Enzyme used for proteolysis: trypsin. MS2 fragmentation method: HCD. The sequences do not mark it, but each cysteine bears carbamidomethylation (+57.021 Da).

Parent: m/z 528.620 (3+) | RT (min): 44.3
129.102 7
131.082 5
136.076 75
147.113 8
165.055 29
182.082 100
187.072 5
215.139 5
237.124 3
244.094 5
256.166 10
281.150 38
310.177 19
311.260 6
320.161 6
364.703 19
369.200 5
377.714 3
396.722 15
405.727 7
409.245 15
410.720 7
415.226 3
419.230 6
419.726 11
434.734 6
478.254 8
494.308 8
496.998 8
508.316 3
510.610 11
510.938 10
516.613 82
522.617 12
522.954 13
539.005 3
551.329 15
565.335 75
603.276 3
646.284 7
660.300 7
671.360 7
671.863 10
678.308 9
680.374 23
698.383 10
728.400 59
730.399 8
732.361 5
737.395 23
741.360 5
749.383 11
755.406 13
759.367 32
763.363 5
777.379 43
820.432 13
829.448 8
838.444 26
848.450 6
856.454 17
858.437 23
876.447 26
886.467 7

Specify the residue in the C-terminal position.
Lysine, K.

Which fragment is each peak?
{"147.113": "y1 +K", "310.177": "y2 +Y", "409.245": "y3 +V", "508.316": "y4 +V", "565.335": "y5 +G", "728.400": "y6 +Y", "364.703": "y6++", "829.448": "y7 +T", "415.226": "y7++", "886.467": "y8 +G", "698.383": "b6", "755.406": "b7 +G", "856.454": "b8 +T", "129.102": "y1-H2O", "434.734": "y8-H2O++", "551.329": "b5-H2O", "737.395": "b7-H2O", "369.200": "b7-H2O++", "838.444": "b8-H2O", "419.726": "b8-H2O++", "522.617": "precursor-H2O+++", "187.072": "internal-GE", "244.094": "internal-GEG", "256.166": "internal-GVV", "320.161": "internal-YGV", "419.230": "internal-YGVV", "136.076": "imm Y", "522.954": "precursor-H2O+++ 13C"}

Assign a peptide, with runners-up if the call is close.
[Acetyl]-VEKIGEGTYGVVYK, probability 90%